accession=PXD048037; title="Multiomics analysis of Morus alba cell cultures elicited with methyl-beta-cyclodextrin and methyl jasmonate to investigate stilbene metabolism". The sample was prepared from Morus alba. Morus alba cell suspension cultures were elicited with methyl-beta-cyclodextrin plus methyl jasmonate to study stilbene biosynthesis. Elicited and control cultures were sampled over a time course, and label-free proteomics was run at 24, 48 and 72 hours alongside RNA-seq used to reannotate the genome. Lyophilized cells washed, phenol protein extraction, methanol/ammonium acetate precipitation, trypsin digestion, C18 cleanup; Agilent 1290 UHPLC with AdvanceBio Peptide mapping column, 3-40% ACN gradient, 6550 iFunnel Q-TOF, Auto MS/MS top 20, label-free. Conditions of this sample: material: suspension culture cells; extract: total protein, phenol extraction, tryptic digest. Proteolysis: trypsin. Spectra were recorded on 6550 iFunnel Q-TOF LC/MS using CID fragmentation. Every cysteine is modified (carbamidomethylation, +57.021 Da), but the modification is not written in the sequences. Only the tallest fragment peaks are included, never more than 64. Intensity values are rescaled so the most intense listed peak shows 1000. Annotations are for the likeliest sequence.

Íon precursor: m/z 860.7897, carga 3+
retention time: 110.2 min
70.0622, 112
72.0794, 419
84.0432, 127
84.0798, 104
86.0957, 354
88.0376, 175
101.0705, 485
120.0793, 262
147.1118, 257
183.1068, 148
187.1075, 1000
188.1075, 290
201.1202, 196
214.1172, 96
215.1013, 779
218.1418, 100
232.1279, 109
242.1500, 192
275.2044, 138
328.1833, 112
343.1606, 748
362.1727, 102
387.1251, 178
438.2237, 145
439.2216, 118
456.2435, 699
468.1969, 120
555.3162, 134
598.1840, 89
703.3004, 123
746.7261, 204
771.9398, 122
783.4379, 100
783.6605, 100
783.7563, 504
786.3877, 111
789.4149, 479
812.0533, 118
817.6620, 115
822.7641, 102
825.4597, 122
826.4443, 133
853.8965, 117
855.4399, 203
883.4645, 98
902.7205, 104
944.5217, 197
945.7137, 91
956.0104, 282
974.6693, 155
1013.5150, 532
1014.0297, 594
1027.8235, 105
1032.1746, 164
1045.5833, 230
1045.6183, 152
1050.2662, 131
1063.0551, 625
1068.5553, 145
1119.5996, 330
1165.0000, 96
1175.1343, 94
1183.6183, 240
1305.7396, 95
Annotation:
147.1118,y1 +K
275.2044,y2 +K
1045.5833,y9
1305.7396,y11 +FL
956.0104,y16++
1013.5150,y17++ +D
1063.0551,y18++ +V
1119.5996,y19++ +L
1183.6183,y20++ +Q
789.4149,y20+++
215.1013,b2 +DV
343.1606,b3 +Q
456.2435,b4 +L
555.3162,b5 +V
439.2216,b4-NH3
88.0376,a1
187.1075,a2
242.1500,QL internal
328.1833,LVD internal
362.1727,VDF internal
72.0794,imm(V)
84.0432,imm(E-H2O)
84.0798,imm(K-NH3)
86.0957,imm(L/I)
101.0705,imm(Q)
120.0793,imm(F)
Leading candidate: DVQLVDFIESEFLTEQVEAIKK
Certainty: 0.90
Elemental formula: C117H186N26O39
Mass error: +4.0 ppm
Explained intensity: 61%
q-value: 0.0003